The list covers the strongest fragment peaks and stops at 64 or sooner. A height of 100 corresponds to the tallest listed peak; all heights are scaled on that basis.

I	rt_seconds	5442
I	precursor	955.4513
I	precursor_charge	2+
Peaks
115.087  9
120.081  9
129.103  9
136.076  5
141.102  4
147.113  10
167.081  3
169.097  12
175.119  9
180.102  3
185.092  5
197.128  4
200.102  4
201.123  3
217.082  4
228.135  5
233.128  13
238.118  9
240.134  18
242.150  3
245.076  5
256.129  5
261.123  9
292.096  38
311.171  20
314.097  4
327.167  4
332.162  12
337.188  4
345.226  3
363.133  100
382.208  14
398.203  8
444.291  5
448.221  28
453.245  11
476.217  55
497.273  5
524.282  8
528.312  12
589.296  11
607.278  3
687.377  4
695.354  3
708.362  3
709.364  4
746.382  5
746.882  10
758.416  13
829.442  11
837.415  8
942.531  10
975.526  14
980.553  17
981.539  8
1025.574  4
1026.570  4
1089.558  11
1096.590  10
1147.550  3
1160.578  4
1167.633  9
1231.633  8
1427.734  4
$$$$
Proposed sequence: DESSPYAAM[Oxidation]LAAQDVAVR, probability 90%
Mods: oxidation on M9
Elemental formula: C80H128N22O30S
Explained intensity: 15%
Backbone bonds with an ion: 11 of 17
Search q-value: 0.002
Taxon: Chlorella vulgaris
Measured neutral mass: 1908.888 Da
Order taken from the database: D1-E2, P5-Y6, Q13-D14, A16-V17
Peak identities: imm(Y) = 136.076, y1+ = 175.119, a2+ = 217.082, b2+ = 245.076, b3-H2O+ = 314.097, y3+ = 345.226, y4+ = 444.291, y6+ = 687.377, y14++ = 746.382, y7+ = 758.416, y8+ = 829.442, y9+ = 942.531, y10-CH4SO+ = 1025.574, y10-CH4SO+ isotope = 1026.570, y10+ = 1089.558, y12+ = 1231.633

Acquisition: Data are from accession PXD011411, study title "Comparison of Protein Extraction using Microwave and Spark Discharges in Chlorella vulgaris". The sample under study is from Chlorella vulgaris. Sample conditions: material: whole cells; treatment: spark discharge; extract: pellet; time: directly processed. The digesting enzyme was trypsin. MS instrument: Q Exactive | fragmentation: HCD.